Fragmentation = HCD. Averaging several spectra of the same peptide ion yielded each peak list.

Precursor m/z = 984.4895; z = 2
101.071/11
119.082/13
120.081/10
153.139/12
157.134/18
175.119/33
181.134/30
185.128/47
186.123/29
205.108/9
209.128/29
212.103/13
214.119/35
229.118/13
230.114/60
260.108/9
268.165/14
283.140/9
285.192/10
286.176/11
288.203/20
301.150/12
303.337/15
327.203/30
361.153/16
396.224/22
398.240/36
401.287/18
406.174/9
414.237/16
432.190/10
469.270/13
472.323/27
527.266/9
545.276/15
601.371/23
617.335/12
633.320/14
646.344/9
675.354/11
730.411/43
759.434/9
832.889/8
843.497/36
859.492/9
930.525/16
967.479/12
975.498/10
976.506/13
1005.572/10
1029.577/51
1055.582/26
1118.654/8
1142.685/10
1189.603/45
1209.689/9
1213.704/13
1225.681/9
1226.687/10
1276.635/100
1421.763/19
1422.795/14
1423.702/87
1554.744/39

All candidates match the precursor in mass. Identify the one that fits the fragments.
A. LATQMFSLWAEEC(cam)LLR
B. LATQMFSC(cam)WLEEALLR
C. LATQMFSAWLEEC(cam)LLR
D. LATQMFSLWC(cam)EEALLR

Which one? B, LATQMFSC(cam)WLEEALLR.

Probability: 99%
Marked peaks:
- imm(Q), 101.071
- imm(F), 120.081
- a2+, 157.134
- y1+, 175.119
- b2+, 185.128
- internal TQ-H2O, 212.103
- internal TQ, 230.114
- internal QM, 260.108
- b3-H2O+, 268.165
- internal ATQ-H2O, 283.140
- b3+, 286.176
- y2+, 288.203
- internal ATQ, 301.150
- internal TQM, 361.153
- b4-H2O+, 396.224
- y3+, 401.287
- b4+, 414.237
- internal ATQM, 432.190
- y4+, 472.323
- b5-H2O+, 527.266
- b5+, 545.276
- y5+, 601.371
- y6+, 730.411
- y7+, 843.497
- y8+, 1029.577
- y9+, 1189.603
- y10+, 1276.635
- y11+, 1423.702
- y12+, 1554.744